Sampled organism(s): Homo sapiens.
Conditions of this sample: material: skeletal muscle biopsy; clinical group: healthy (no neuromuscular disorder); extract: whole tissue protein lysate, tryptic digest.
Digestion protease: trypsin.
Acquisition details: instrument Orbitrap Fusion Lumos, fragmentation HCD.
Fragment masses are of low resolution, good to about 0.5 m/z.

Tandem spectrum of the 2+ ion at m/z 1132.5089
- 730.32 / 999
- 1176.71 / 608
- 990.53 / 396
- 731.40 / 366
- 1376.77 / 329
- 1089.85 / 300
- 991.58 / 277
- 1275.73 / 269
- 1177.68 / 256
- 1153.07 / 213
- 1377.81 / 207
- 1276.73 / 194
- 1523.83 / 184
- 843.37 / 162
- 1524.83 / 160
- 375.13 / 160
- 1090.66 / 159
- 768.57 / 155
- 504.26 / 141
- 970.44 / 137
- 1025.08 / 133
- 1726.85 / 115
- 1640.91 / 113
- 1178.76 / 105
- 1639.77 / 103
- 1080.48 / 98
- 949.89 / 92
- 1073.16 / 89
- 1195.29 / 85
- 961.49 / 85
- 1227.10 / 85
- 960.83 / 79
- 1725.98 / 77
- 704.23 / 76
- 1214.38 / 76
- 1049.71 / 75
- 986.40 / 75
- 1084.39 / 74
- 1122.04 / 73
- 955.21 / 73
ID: unknown
Measured neutral mass: 2263.003 Da